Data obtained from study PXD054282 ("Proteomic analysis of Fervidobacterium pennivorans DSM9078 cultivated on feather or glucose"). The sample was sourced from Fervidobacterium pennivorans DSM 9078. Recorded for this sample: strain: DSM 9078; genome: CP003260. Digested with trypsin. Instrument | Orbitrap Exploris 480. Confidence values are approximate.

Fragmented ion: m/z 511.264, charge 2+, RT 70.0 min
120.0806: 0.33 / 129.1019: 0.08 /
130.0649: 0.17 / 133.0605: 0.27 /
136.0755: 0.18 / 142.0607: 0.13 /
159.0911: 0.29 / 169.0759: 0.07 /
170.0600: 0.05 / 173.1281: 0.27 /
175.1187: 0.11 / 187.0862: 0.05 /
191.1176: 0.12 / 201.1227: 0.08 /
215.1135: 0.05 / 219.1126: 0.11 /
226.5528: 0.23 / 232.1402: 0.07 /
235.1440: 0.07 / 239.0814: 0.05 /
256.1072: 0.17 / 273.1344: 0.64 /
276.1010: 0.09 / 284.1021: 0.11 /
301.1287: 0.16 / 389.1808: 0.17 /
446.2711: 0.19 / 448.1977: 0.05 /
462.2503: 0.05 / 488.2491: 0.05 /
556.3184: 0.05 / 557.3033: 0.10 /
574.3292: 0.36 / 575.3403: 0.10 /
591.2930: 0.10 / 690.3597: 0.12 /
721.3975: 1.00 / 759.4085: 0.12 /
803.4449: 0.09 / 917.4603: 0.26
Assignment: NWFQTLGR
P(correct): 99%
Modified residues: none
Theoretical neutral mass: 1020.5141 Da
Explained intensity: 52%
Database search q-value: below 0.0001
Annotated peaks:
m/z 175.1187: y1
m/z 232.1402: y2
m/z 446.2711: y4
m/z 574.3292: y5
m/z 721.3975: y6
m/z 301.1287: b2
m/z 448.1977: b3
m/z 215.1135: y2-NH3
m/z 556.3184: y5-H2O
m/z 557.3033: y5-NH3
m/z 284.1021: b2-NH3
m/z 273.1344: a2
m/z 120.0806: immonium F
m/z 159.0911: immonium W